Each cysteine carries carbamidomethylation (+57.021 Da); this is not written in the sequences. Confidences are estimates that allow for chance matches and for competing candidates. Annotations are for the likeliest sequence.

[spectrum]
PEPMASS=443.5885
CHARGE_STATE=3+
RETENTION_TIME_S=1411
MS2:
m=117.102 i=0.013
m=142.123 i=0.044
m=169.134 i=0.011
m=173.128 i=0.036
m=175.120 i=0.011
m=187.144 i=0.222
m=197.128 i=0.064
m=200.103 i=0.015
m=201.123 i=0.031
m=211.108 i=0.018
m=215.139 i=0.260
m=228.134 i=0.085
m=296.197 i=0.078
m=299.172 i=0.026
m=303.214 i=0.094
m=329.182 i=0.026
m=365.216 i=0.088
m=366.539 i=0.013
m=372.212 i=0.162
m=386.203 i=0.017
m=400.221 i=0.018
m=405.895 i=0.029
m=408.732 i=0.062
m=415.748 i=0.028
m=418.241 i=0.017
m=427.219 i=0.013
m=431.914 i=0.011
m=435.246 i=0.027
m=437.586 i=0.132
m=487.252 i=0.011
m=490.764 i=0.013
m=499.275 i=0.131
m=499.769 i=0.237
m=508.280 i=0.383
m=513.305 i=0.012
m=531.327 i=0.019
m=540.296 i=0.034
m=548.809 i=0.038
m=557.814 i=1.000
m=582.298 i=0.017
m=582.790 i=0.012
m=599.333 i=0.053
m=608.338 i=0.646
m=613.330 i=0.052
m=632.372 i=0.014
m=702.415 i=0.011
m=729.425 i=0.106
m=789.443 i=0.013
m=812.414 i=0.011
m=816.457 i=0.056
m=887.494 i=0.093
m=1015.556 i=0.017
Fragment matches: y1 = 175.120, y2 = 303.214, y3 = 418.241, y4 = 531.327, y5 = 632.372, y6 = 729.425, y6^2+ = 365.216, y7 = 816.457, y7^2+ = 408.732, y8 = 887.494, y9 = 1015.556, y9^2+ = 508.280, y10^2+ = 557.814, y10^3+ = 372.212, y11^2+ = 608.338, y11^3+ = 405.895, b2 = 215.139, b5 = 513.305, y7-17^2+ = 400.221, y8-18^2+ = 435.246, y9-18^2+ = 499.275, y9-17^2+ = 499.769, y10-18^2+ = 548.809, y11-18^2+ = 599.333, b2-18 = 197.128, b3-18 = 296.197, a2 = 187.144, p-18^3+ = 437.586, int. TV-28 = 173.128, int. QA = 200.103, int. TV = 201.123, int. VQ = 228.134, int. VQA = 299.172, int. TVQ = 329.182, int. VQAS = 386.203, int. PTLD = 427.219
Possible identities: {"ITVQASPTLDKR": "99%"}
Formula: C57H101N17O19
Monoisotopic mass: 1327.7460 Da
Precursor error: -1.7 ppm
Explained intensity: 93%
Cleavages seen: 11 of 11
Neutral mass: 1327.744 Da
Stretches of unproven order: none

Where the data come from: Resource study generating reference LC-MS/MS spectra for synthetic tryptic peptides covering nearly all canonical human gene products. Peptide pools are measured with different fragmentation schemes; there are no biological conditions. The sample: run type: standard. Tandem mass spectra were obtained by HCD. Source: synthetic peptides.